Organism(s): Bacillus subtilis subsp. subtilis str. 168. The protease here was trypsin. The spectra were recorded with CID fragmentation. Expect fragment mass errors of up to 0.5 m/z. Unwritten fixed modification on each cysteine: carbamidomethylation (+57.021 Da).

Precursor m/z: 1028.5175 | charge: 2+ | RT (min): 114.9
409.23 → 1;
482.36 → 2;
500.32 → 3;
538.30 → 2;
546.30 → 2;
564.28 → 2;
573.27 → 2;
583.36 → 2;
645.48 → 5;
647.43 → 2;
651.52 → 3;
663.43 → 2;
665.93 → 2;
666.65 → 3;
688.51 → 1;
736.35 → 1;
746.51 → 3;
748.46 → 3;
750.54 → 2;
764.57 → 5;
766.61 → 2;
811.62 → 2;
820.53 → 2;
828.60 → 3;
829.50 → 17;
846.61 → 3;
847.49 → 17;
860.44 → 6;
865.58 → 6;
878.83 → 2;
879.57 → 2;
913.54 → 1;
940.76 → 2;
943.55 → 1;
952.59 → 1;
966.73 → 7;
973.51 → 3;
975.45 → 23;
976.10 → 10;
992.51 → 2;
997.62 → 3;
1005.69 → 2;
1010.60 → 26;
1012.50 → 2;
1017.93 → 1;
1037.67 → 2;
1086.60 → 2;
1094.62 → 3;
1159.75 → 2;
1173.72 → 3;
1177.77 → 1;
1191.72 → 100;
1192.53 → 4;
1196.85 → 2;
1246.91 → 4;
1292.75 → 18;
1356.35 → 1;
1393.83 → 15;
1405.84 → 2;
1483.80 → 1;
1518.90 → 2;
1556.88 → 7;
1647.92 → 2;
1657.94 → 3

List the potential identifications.
* AVEVTYTTPGASDIIESFR - 0.99

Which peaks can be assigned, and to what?
y4 (538.30); y5 +I (651.52); y7 +DI (879.57); y8 +S (966.73); y9 +A (1037.67); y10 +G (1094.62); y11 +P (1191.72); y13 +TT (1393.83); y14 +Y (1556.88); y15 +T (1657.94); y15^2 (829.50); b5 (500.32); b6 +Y (663.43); b8 +TT (865.58); b14 (1405.84); b15 +I (1518.90); b16 +E (1647.92); y11-H2O (1173.72); b6-H2O (645.48); b8-H2O (847.49); y12 or b13 (1292.75); y11 M+1 (1192.53)

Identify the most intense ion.
m/z 1191.72 is identified as y11, representing the last 11 residues (PGASDIIESFR), charge 1+.